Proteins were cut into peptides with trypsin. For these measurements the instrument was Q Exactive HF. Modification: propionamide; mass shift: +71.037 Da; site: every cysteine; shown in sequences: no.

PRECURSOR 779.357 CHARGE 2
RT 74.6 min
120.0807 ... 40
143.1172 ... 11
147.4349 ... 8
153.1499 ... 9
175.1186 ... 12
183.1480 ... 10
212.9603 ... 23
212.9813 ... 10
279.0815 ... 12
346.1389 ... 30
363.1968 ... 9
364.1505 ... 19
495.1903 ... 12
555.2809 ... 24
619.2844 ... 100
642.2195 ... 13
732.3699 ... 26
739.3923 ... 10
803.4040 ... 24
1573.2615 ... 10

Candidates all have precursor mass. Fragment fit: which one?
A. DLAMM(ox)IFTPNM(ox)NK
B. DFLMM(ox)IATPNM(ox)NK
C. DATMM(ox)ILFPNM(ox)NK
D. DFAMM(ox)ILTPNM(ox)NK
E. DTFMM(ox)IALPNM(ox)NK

The peptide is DTFMM(ox)IALPNM(ox)NK (E).

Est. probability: 0.90
Also possible: DTFM(ox)MIALPNM(ox)NK - 0.05
Matched peaks, taking the likeliest candidate:
  120.0807 Imm-F
  279.0815 int(MM(ox))
  346.1389 b3-18
  364.1505 b3
  495.1903 b4
  619.2844 y5
  642.2195 b5
  732.3699 y6
  803.4040 y7